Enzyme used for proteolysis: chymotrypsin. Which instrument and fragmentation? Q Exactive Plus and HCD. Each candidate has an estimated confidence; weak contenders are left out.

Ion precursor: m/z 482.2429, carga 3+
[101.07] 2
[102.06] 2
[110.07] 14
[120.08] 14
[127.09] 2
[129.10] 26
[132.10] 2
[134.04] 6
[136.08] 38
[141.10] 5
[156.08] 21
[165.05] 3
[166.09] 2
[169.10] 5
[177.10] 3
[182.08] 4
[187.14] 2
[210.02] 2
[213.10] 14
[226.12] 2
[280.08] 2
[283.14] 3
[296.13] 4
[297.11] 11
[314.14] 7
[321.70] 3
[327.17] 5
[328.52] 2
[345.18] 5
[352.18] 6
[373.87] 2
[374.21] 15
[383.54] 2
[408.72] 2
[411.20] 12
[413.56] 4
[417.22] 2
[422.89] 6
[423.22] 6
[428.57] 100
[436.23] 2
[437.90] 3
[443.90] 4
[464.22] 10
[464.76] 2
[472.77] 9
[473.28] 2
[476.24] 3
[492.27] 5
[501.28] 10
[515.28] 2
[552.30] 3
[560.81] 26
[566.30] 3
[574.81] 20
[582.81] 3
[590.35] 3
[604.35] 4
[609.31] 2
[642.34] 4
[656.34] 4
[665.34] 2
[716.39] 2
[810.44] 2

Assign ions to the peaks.
102.06: Imm-E
120.08: Imm-F
134.04: y1
136.08: Imm-Y
297.11: y2
314.14: b3-NH3
352.18: b6^2
408.72: b7^2
472.77: b8^2
476.24: prec-H2O^3
492.27: b9-H2O^2
501.28: b9^2
566.30: b10-NH3^2
574.81: b10^2
656.34: b11^2

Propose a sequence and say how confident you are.
RSSRSEIKGFYD
Confidence: high, 99%

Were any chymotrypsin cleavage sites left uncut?
Number missed: 2, directly after F10 and Y11.

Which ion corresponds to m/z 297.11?
Peak at m/z 297.11, assigned y2: the last 2 residues (YD), charge 1+.

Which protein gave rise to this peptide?
Heterogeneous nuclear ribonucleoprotein H3 (HNRNPH3, P31942), residues 90 to 101.

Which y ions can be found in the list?
y1 and y2.